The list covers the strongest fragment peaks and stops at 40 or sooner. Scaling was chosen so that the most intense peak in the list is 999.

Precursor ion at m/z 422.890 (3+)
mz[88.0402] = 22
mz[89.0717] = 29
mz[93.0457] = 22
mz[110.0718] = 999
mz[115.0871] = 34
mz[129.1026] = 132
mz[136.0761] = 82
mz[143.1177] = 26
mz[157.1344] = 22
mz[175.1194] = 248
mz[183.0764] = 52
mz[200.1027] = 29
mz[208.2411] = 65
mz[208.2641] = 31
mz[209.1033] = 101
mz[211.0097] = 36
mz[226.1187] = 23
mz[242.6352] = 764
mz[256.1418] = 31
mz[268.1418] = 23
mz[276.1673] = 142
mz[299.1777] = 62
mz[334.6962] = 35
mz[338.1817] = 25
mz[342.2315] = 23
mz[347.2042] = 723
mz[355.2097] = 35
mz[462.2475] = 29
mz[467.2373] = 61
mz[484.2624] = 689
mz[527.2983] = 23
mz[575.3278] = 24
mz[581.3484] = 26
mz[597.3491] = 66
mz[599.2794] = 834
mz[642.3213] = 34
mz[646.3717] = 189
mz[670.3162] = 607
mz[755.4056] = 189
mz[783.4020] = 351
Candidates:
* [Formyl]-ARVEDALHATR (very likely, 85%)
* none of these (long shot, 15%)
Modifications: formylation on the N-terminus
Chemical formula: C52H87N19O18
Share of listed intensity explained: 87%
Measured neutral mass: 1265.648 Da
Stretches of unproven order: A1-R2, E4-D5
Peak labels: 175.1194 = y_1, 276.1673 = y_2, 347.2042 = y_3, 484.2624 = y_4, 242.6352 = y_4^2+, 597.3491 = y_5, 299.1777 = y_5^2+, 334.6962 = y_6^2+, 256.1418 = b_2, 355.2097 = b_3, 599.2794 = b_5, 670.3162 = b_6, 783.4020 = b_7, 467.2373 = y_4-17, 338.1817 = b_3-17, 642.3213 = a_6, 755.4056 = a_7, 209.1033 = int(HA), 88.0402 = Imm-D, 110.0718 = Imm-H

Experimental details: Proteins were cut into peptides with trypsin. Spectra from Q Exactive, fragmentation method HCD.